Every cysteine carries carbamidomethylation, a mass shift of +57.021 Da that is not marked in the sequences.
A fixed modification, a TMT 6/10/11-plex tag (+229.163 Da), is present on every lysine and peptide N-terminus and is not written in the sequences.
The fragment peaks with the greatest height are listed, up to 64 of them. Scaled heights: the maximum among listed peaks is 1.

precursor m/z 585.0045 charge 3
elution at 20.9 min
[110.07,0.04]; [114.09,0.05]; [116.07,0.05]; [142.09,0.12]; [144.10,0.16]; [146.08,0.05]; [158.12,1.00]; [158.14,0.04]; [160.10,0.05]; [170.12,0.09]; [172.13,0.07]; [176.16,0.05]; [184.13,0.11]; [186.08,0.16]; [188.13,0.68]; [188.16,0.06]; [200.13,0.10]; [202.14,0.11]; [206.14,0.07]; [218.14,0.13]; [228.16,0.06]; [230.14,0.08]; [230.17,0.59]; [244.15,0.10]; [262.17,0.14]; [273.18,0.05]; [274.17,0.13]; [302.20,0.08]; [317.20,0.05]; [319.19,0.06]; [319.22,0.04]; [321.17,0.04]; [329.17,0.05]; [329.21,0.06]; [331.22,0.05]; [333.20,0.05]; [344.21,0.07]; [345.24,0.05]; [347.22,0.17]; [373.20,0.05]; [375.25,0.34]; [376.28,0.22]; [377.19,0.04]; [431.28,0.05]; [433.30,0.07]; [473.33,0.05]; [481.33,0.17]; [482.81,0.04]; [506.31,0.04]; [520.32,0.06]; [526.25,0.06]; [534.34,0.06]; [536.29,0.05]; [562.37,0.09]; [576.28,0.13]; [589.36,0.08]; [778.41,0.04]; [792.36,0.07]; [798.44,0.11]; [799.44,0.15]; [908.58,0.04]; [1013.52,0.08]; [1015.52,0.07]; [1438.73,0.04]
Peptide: SSGDTDEVKK
Estimated probability: 0.55
Other candidates: another sequence or form, probability 0.45
Measured neutral mass: 1751.992 Da
Identified fragments:
230.17  whole tag
317.20  b(1)
376.28  y(1)
481.33  y(4)++
576.28  b(4)
589.36  y(6)++
792.36  b(6)

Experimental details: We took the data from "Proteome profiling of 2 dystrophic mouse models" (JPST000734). Organism of origin: Mus musculus. Sample details: strain: C57BL/6 background; material: tibialis anterior muscle; health: mixed: healthy and Duchenne muscular dystrophy models; time: 16 weeks of age; multiplexed genotypes: wild type, mdx, mdx52 (3 mice each); fraction: IEF fraction 54. Proteolysis: trypsin. The fragmentation method was HCD, and the measurements were made on Q Exactive.